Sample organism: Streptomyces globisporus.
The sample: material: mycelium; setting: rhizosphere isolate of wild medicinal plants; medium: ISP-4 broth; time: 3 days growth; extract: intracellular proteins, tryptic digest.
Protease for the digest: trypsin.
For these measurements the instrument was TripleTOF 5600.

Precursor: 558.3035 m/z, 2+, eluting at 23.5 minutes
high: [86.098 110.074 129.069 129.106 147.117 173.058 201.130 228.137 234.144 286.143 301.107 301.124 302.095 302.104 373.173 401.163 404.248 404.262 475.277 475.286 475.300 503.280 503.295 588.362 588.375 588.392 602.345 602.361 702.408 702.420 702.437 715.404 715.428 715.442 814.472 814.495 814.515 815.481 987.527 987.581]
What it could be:
- GAGDLNIAGISK - 90%
Monoisotopic mass: 1114.5982 Da
Mass error: -5.2 ppm
Intensity explained: 19%
Backbone bonds with an ion: 5 of 11
Protein: Dihydrolipoamide acetyltransferase component of pyruvate dehydrogenase complex (SGL43_01284, A0ABM9GSL2)
Location: 469-480
Taxon: Streptomyces globisporus
Observed mass: 1114.592 Da
Residues whose order the peaks leave open: G1-L5, G9-I10, S11-K12
Labelled peaks: y(2) (234.144), y(4) (404.248), y(5) (475.286), y(6) (588.375), y(7) (702.420), imm L/I (86.098)